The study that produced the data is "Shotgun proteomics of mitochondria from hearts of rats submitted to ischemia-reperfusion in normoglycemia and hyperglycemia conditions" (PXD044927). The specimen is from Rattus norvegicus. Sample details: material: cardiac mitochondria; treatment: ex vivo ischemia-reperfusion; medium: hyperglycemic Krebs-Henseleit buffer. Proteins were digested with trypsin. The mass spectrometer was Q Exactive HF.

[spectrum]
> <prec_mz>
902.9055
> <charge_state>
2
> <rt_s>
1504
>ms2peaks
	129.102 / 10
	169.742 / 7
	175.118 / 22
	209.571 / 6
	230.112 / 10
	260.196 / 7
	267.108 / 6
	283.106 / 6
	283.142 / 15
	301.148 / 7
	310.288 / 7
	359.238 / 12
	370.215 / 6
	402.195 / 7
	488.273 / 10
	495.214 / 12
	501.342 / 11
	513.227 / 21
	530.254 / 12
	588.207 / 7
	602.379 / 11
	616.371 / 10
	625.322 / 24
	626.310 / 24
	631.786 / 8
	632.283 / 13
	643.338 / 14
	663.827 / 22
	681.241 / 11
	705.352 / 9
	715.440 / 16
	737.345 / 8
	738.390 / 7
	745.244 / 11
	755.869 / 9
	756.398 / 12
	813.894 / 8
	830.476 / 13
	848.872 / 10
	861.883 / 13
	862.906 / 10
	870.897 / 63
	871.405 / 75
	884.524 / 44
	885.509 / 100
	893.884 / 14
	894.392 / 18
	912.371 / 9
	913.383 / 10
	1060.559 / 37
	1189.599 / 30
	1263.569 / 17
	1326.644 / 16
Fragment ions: y1 175.118 | y3 359.238 | y4 488.273 | y5 616.371 | y6 715.440 | y7 830.476 | y9 1060.559 | y10 1189.599 | y11 1326.644 | y11^2 663.827 | y12^2 737.345 | b6 745.244 | y12-CH4SO^2 705.352 | b6-CH4SO 681.241 | p-CH4SO^2 870.897 | p-H2O^2 893.884 | p-NH3^2 894.392 | p-CH4SO^2 13C 871.405
First choice: DDTM(+15.99)HETEDVKEAIR
P(correct): 0.99
Modified residues: oxidation on M4; Elemental formula: C72H117N21O31S; Monoisotopic mass: 1803.7945 Da; Error: +1.1 ppm; Cleavages seen: 10 of 14; Order not fixed by the main ion series: D1-T3, T7-E8, A13-I14